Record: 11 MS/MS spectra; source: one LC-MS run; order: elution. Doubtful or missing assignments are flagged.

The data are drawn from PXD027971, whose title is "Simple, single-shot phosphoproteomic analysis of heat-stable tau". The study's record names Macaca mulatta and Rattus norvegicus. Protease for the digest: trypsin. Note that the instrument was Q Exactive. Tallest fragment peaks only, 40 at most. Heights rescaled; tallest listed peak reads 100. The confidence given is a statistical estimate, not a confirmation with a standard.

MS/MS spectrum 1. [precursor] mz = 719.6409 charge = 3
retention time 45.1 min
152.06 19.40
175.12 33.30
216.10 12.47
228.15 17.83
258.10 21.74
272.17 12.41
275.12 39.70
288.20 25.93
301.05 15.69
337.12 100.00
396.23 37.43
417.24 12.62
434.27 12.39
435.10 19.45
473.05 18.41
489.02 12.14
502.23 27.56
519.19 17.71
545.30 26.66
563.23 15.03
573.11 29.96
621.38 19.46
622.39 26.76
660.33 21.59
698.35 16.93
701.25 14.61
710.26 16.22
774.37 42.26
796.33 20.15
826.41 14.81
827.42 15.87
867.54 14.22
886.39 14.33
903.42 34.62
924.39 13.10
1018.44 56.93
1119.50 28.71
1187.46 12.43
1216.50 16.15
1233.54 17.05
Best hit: RAS[+79.9663]VSTNQNTDENDQELR (0.85); RASVS[+79.9663]TNQNTDENDQELR (0.05)
Positional isomers that this scan does not fully resolve.
Share of listed intensity explained: 51%; Species: Rattus norvegicus; Order taken from the database: R1-A2, S3-N7
Assigned peaks under the best match:
| m/z | ion |
|---|---|
| 175.12 | y1 |
| 216.10 | TN internal |
| 228.15 | b2 |
| 288.20 | y2 |
| 396.23 | b4-H3PO4 |
| 417.24 | y3 |
| 545.30 | y4 |
| 563.23 | b5-H2O |
| 660.33 | y5 |
| 698.35 | b7-H3PO4 |
| 774.37 | y6 |
| 796.33 | b7 |
| 826.41 | b8-H3PO4 |
| 886.39 | y7-NH3 |
| 903.42 | y7 |
| 924.39 | b8 |
| 1018.44 | y8 |
| 1119.50 | y9 |
| 1216.50 | y10-NH3 |
| 1233.54 | y10 |

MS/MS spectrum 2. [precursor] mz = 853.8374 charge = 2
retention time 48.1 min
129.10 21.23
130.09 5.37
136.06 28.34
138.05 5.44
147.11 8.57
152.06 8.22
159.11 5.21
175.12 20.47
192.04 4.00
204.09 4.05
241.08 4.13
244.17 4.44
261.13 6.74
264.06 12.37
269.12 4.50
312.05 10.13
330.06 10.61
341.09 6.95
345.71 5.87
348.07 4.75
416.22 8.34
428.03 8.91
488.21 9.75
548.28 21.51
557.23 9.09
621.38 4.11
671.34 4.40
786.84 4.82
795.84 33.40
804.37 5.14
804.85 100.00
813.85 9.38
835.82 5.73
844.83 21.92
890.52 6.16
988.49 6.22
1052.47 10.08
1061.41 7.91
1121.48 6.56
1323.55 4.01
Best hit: ERSDS[+79.9663]GGSSSEPFER (0.80); anything else (0.20)
Assigned peaks:
| m/z | ion |
|---|---|
| 175.12 | y1 |
| 269.12 | b2-NH3 |
| 488.21 | b4 |
| 548.28 | y4 |
| 557.23 | b5-H3PO4 |
| 804.85 | prec-H3PO4++ |
| 844.83 | prec-H2O++ |
| 1052.47 | y10 |
| 1061.41 | b11-H3PO4 |
| 1121.48 | y11-H3PO4 |
| 1323.55 | y13-H3PO4 |

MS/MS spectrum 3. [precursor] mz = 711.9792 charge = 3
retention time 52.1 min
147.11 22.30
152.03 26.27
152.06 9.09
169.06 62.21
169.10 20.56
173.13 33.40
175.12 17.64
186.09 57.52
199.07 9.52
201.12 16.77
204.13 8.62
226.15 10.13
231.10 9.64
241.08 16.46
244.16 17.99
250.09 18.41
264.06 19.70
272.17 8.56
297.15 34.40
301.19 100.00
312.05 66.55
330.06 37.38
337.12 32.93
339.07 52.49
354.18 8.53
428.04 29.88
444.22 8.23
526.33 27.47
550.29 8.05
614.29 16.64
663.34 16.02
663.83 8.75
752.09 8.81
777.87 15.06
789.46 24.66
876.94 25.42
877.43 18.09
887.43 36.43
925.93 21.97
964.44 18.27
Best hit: GQPAQGPVSEES[+79.9663]PPS[+79.9663]PKPGK (0.70); GQPAQGPVS[+79.9663]EESPPS[+79.9663]PKPGK (0.20)
Positional isomers that this scan does not fully resolve.
Assigned peaks under the best match:
| m/z | ion |
|---|---|
| 147.11 | y1 |
| 169.06 | b2-NH3 |
| 186.09 | b2 |
| 204.13 | y2 |
| 297.15 | QPA internal |
| 301.19 | y3 |
| 354.18 | b4 |
| 444.22 | y8++ |
| 526.33 | y5 |
| 550.29 | PAQGPV internal |
| 789.46 | y8-H3PO4 |
| 887.43 | y8 |
| 925.93 | y18-H3PO4++ |

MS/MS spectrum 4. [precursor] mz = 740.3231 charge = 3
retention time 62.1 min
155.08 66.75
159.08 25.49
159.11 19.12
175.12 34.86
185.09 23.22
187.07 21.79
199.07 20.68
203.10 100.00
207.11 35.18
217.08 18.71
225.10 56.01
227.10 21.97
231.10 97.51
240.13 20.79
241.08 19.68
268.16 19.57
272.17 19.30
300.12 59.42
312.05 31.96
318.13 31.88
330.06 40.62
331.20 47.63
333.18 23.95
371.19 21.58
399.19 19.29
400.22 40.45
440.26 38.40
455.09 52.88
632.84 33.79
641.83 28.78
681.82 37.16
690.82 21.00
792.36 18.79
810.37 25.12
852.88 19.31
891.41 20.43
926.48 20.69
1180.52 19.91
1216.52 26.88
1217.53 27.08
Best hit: TESVTSGPLS[+79.9663]PEGSPSKS[+79.9663]PSK (0.40); TESVTS[+79.9663]GPLSPEGSPSKS[+79.9663]PSK (0.35); TESVT[+79.9663]SGPLSPEGSPSKS[+79.9663]PSK (0.10); anything else (0.15)
Positional isomers that this scan does not fully resolve.
Assigned peaks under the best match:
| m/z | ion |
|---|---|
| 203.10 | a2 |
| 231.10 | b2 |
| 268.16 | GPL internal |
| 300.12 | b3-H2O |
| 318.13 | b3 |
| 331.20 | y3 |
| 399.19 | b4-H2O |
| 400.22 | y4-H3PO4 |
| 681.82 | y13-H3PO4++ |
| 792.36 | y7-H2O |
| 810.37 | y7 |
| 1180.52 | y11 |

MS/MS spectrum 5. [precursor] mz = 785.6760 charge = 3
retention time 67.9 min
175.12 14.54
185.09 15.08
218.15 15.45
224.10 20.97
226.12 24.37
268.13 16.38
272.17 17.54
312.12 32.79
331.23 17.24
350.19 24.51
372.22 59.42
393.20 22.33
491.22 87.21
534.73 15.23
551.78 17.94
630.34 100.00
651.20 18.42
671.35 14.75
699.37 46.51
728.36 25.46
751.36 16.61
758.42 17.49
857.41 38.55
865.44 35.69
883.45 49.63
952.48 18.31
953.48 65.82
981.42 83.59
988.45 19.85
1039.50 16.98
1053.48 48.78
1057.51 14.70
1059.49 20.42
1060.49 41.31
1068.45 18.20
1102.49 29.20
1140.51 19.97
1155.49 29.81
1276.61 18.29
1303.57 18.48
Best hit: GLKKDS[+79.9663]FSQESSPSS[+79.9663]PSDLAK (0.65); GLKKDSFS[+79.9663]QESSPSS[+79.9663]PSDLAK (0.20); anything else (0.15)
Positional isomers that this scan does not fully resolve.
Assigned peaks under the best match:
| m/z | ion |
|---|---|
| 185.09 | SP internal |
| 218.15 | y2 |
| 331.23 | y3 |
| 350.19 | y7-H3PO4++ |
| 372.22 | KKD internal |
| 491.22 | y9++ |
| 534.73 | y10++ |
| 551.78 | b10-H3PO4++ |
| 630.34 | y6 |
| 651.20 | PSS[+79.9663]PSD internal |
| 699.37 | y7-H3PO4 |
| 758.42 | b7-H3PO4 |
| 883.45 | y9-H3PO4 |
| 981.42 | y9 |
| 1053.48 | b9-H2O |
| 1057.51 | y11-H3PO4 |
| 1068.45 | y10 |
| 1155.49 | y11 |
| 1276.61 | b12-H3PO4 |

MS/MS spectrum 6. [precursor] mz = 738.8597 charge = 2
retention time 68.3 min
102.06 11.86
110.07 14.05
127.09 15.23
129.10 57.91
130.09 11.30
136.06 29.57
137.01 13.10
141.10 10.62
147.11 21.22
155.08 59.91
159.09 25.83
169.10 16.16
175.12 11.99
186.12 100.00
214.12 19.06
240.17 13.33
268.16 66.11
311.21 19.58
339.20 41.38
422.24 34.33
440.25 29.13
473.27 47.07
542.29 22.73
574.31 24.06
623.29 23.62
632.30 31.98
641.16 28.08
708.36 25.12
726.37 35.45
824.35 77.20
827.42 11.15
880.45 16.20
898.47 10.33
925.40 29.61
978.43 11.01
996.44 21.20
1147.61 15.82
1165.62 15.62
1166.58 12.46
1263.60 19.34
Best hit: NVPGLATPSS[+79.9663]PTQK (0.95); NVPGLATPS[+79.9663]SPTQK (0.05)
Positional isomers that this scan does not fully resolve.
Share of listed intensity explained: 70%; Species: Rattus norvegicus; Order taken from the database: N1-V2, P3-L5, P8-S10, P11-Q13
Assigned peaks under the best match:
| m/z | ion |
|---|---|
| 127.09 | PG-CO internal |
| 129.10 | y1-H2O |
| 130.09 | y1-NH3 |
| 147.11 | y1 |
| 155.08 | PG internal |
| 186.12 | a2 |
| 214.12 | b2 |
| 268.16 | PGL internal |
| 339.20 | PGLA internal |
| 440.25 | PGLAT internal |
| 473.27 | y4 |
| 542.29 | y5-H3PO4 |
| 623.29 | y12-H2O++ |
| 632.30 | y12++ |
| 726.37 | y7-H3PO4 |
| 824.35 | y7 |
| 827.42 | y8-H3PO4 |
| 925.40 | y8 |
| 978.43 | y9-H2O |
| 996.44 | y9 |
| 1165.62 | y12-H3PO4 |
| 1263.60 | y12 |

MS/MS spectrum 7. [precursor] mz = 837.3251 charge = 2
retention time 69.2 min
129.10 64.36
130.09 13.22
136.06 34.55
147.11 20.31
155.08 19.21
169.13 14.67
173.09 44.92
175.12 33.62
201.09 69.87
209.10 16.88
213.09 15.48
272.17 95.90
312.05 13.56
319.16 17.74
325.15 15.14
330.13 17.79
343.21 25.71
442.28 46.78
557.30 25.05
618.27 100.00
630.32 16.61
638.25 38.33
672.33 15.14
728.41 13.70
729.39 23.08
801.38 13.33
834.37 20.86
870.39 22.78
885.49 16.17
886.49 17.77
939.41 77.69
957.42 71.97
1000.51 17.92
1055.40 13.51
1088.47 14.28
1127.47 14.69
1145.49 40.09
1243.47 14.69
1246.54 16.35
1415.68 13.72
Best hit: AEETGMSS[+79.9663]EDDGLPR (0.95)
Share of listed intensity explained: 46%; Species: Rattus norvegicus; Order taken from the database: A1-E2, G5-M6, S7-S8, G12-L13
Assigned peaks:
| m/z | ion |
|---|---|
| 173.09 | a2 |
| 175.12 | y1 |
| 201.09 | b2 |
| 272.17 | y2 |
| 330.13 | b3 |
| 442.28 | y4 |
| 557.30 | y5 |
| 672.33 | y6 |
| 801.38 | y7 |
| 870.39 | y8-H3PO4 |
| 957.42 | y9-H3PO4 |
| 1055.40 | y9 |
| 1088.47 | y10-H3PO4 |
| 1145.49 | y11-H3PO4 |
| 1243.47 | y11 |
| 1246.54 | y12-H3PO4 |

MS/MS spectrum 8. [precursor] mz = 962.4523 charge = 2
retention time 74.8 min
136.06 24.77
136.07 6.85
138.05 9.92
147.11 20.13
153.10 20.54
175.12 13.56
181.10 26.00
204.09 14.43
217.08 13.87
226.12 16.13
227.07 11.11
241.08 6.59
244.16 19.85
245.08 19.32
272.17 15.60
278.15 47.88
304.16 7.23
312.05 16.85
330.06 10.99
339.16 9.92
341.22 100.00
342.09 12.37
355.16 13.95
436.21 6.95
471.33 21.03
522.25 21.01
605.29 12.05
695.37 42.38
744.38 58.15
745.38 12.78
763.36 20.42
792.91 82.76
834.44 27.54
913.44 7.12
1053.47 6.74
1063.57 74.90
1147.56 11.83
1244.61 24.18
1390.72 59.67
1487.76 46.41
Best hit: SAT[+79.9663]PPPTEPASLPQEPPK (0.60); S[+79.9663]ATPPPTEPASLPQEPPK (0.30)
Positional isomers that this scan does not fully resolve.
Species: Rattus norvegicus
Assigned peaks under the best match:
| m/z | ion |
|---|---|
| 147.11 | y1 |
| 226.12 | PQ internal |
| 244.16 | y2 |
| 339.16 | b4-H3PO4 |
| 341.22 | y3 |
| 355.16 | PQE internal |
| 436.21 | b5-H3PO4 |
| 522.25 | PPPTE internal |
| 695.37 | y6 |
| 744.38 | y14++ |
| 763.36 | b8-H3PO4 |
| 792.91 | y15++ |
| 834.44 | y16-H3PO4++ |
| 1063.57 | y10 |
| 1390.72 | y13 |
| 1487.76 | y14 |

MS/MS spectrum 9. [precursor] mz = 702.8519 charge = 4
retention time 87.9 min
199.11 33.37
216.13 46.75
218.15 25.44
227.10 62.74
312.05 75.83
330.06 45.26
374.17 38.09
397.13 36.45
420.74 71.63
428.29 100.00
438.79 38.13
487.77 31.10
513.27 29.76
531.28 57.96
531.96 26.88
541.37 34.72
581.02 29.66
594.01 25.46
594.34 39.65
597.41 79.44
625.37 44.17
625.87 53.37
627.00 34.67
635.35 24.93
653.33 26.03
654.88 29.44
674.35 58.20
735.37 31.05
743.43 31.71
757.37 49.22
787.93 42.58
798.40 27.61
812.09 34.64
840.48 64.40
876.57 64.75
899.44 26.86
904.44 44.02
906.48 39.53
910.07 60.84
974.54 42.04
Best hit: TPEKLDNTPAS[+79.9663]PPRSPAEPSDIPIAK (0.85); anything else (0.15)
Share of listed intensity explained: 28%; Species: Rattus norvegicus; Order taken from the database: T1-P2, E3-N7, P9-S11, P12-E18, S20-D21, P23-I24, A25-K26
Assigned peaks:
| m/z | ion |
|---|---|
| 199.11 | b2 |
| 218.15 | y2 |
| 420.74 | y8++ |
| 428.29 | y4 |
| 541.37 | y5 |
| 743.43 | y7 |
| 787.93 | y15++ |
| 798.40 | b7 |
| 840.48 | y8 |
| 899.44 | b8 |
| 906.48 | y18-H3PO4++ |

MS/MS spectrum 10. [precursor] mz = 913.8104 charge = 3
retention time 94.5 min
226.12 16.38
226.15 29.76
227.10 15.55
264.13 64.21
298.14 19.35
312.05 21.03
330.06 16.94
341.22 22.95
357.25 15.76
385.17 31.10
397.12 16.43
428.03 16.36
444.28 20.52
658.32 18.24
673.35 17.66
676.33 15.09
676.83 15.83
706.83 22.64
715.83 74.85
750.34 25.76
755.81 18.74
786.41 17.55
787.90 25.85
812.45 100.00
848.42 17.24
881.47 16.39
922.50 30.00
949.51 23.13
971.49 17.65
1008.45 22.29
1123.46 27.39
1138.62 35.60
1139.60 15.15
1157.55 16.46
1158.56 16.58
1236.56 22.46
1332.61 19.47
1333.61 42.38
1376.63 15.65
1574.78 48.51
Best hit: TPLSMQKPALAPKPASQT[+79.9663]PPSSPLSK (0.45); TPLSMQKPALAPKPAS[+79.9663]QTPPSSPLSK (0.15); anything else (0.40)
Positional isomers that this scan does not fully resolve.
Assigned peaks under the best match:
| m/z | ion |
|---|---|
| 444.28 | y4 |
| 658.32 | b6 |
| 786.41 | b7 |
| 812.45 | y8 |
| 1138.62 | b11 |
| 1376.63 | y13 |

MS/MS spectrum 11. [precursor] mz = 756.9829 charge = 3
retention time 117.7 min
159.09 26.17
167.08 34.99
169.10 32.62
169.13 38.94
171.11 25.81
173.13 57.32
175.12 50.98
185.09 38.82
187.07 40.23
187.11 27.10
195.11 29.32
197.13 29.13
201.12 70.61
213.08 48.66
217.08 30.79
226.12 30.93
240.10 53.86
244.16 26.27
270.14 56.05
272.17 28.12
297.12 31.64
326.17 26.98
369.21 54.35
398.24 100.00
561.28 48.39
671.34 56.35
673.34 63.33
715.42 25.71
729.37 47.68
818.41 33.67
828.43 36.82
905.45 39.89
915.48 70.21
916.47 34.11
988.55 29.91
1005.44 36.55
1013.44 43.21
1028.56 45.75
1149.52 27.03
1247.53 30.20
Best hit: EQGEPVS[+79.9663]PSEDESFSWPGPK (0.75); EQGEPVSPS[+79.9663]EDESFSWPGPK (0.15)
Positional isomers that this scan does not fully resolve.
Assigned peaks under the best match:
| m/z | ion |
|---|---|
| 159.09 | immonium W |
| 240.10 | b2-H2O |
| 244.16 | y2 |
| 297.12 | b3-H2O |
| 326.17 | EPV internal |
| 398.24 | y4 |
| 671.34 | y6 |
| 818.41 | y7 |
| 905.45 | y8 |
| 1149.52 | y10 |